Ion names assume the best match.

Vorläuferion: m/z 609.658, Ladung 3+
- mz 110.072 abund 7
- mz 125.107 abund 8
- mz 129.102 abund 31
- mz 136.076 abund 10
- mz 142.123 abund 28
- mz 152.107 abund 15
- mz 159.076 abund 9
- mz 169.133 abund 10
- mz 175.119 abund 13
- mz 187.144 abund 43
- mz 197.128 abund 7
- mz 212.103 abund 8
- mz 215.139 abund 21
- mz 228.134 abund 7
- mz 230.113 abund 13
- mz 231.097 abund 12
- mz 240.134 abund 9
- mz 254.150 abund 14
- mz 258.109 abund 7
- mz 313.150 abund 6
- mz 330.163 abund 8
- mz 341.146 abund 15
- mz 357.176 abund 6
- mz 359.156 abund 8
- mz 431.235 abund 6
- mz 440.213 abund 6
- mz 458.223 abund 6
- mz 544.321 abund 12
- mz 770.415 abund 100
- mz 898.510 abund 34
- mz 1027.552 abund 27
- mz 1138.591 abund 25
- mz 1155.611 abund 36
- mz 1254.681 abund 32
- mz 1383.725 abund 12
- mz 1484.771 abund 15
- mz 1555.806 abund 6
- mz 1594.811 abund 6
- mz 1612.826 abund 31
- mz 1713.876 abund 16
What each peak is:
175.119 y1 +R
431.235 y3 +QQ
544.321 y4 +L
770.415 y6 +PE
898.510 y7 +K
1027.552 y8 +E
1155.611 y9 +Q
1254.681 y10 +V
1383.725 y11 +E
1484.771 y12 +T
1555.806 y13 +A
1612.826 y14 +G
1713.876 y15 +T
215.139 b2 +LT
1138.591 y9-NH3
1594.811 y14-H2O
197.128 b2-H2O
254.150 b3-H2O
187.144 a2
159.076 internal TG
212.103 internal TGA-H2O
228.134 internal VQ
230.113 internal TGA
231.097 internal TE
258.109 internal QE
357.176 internal EVQ
359.156 internal GATE
458.223 internal TEVQ
Best match: LTGATEVQEKPELQQR
Confidence: high, 99%
Runners-up: -
Modified residues: none; Chemical formula: C77H131N23O28; Calculated monoisotopic mass: 1825.9534 Da; Intensity explained: 78%; Observed mass: 1825.952 Da

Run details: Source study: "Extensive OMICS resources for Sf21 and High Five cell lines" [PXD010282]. Organisms in this study: Spodoptera frugiperda and Trichoplusia ni. Sample conditions: strain: Sf21; material: cells; extract: tryptic peptides, high pH reversed-phase prefractionated; method: MaxQuant Andromeda peak list, HCD FTMS. Protein digestion was performed with trypsin. Charge deconvolution was applied to those fragments whose charge was readable.